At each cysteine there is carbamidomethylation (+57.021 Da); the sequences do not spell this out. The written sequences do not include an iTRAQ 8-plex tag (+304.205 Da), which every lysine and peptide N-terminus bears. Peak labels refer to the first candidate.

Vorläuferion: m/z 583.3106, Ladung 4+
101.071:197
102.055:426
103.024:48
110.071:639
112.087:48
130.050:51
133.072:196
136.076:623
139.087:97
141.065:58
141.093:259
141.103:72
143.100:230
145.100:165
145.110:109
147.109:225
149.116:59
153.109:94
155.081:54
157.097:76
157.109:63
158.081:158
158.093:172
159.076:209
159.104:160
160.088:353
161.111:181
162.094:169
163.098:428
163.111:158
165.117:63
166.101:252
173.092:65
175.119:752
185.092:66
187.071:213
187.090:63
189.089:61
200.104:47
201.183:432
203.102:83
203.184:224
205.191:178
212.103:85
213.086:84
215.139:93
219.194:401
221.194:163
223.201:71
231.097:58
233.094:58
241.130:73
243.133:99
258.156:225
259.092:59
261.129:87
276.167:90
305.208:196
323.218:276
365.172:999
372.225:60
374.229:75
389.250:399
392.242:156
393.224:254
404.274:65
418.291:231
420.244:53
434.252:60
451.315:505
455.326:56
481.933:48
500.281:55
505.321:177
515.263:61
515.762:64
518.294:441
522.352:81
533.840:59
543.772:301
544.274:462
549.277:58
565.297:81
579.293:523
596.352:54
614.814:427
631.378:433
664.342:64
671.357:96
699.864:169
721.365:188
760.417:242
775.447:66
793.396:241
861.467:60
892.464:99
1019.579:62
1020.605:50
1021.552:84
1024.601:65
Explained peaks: y1 +R = 175.119, y2 +T = 276.167, y3 +L = 389.250, y4 +E = 518.294, y5 +I = 631.378, y6 +E = 760.417, y7 +T = 861.467, b1 +S = 392.242, b5 = 793.396, b6 +V = 892.464, b7++ +H = 515.263, b8++ +G = 543.772, b9++ +A = 579.293, b10++ +A = 614.814, b11++ +L = 671.357, b12++ +G = 699.864, y1-H2O = 157.109, y1-NH3 = 158.093, y2-H2O = 258.156, y3-NH3 = 372.225, y4-H2O = 500.281, int(GAA) = 200.104, imm. E = 102.055, imm. H = 110.071, imm. R-NH3 = 112.087, b7++ isotope = 515.762
Candidates:
#1 SNTADVHGAALGATEIELTR (prob. 0.99)
Chemical formula: C91[13C]7H164N29[15N]O35
Monoisotopic mass: 2329.2181 Da
Bonds covered: 16 of 19
Organism: Microcystis aeruginosa
Neutral mass: 2329.213 Da
Stretches of unproven order: N2-D5

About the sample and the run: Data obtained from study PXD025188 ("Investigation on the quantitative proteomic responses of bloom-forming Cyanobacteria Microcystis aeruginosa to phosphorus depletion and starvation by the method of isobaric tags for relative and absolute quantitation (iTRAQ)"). Species sampled: Microcystis aeruginosa. The sample: strain: FACHB-905; material: cells; medium: BG-11 with varied phosphorus; time: 7 days; mixed conditions: phosphorus 5.4 mg/L (2 replicates), 0.054 mg/L (3 replicates), 0 mg/L (3 replicates); fraction: SCX fraction 10. Protein cleavage by trypsin. MS2 spectra: HCD, acquired on Q Exactive HF.